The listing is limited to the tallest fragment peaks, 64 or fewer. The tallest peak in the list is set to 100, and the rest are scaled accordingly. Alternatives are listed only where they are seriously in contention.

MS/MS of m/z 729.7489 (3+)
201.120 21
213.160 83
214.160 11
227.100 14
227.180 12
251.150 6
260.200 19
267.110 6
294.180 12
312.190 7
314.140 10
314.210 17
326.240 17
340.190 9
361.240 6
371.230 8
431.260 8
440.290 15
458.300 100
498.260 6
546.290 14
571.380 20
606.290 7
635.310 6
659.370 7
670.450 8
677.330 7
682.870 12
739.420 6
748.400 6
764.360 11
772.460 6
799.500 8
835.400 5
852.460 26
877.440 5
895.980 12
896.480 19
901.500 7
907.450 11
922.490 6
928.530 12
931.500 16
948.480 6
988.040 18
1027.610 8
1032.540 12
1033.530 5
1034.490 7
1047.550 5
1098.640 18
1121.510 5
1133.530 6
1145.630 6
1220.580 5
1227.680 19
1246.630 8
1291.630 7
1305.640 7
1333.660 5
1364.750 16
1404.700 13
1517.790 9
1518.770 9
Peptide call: VLLASPELHEAVEEVLPTLK [high, 99%]
Modified residues: none | Monoisotopic mass: 2186.2198 Da | Precursor mass error: +2.3 ppm | Source protein: Long-chain fatty acid transport protein 2 (Slc27a2, P97524) | Organism: Rattus norvegicus | Observed mass: 2186.225 Da | Residues the ladder does not order: V1-L2, P6-E7, L19-K20
Marked peaks:
  458.300 y4
  213.160 b2
  852.460 y15 2+
  571.380 y5
  1227.680 y11
  896.480 y16 2+ 13C
  260.200 y2
  988.040 y18 2+
  1098.640 y10
  326.240 b3
  1364.750 y12
  931.500 y17 2+
  440.290 y4-H2O
  928.530 y8
  895.980 y16 2+
  294.180 int LPT-H2O
  682.870 y12 2+
  1517.790 b14
  799.500 y7
  670.450 y6
  1027.610 y9
  312.190 int LPT
  677.330 int PELHEA
  606.290 int PELHE
  251.150 int LH
  361.240 y3
  267.110 int HE
  922.490 y17-H2O 2+
  739.420 y13 2+

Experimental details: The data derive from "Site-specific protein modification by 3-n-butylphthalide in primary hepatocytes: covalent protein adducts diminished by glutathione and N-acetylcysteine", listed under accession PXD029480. Source species: Rattus norvegicus. Protease for the digest: trypsin. MS instrument: Q Exactive HF-X.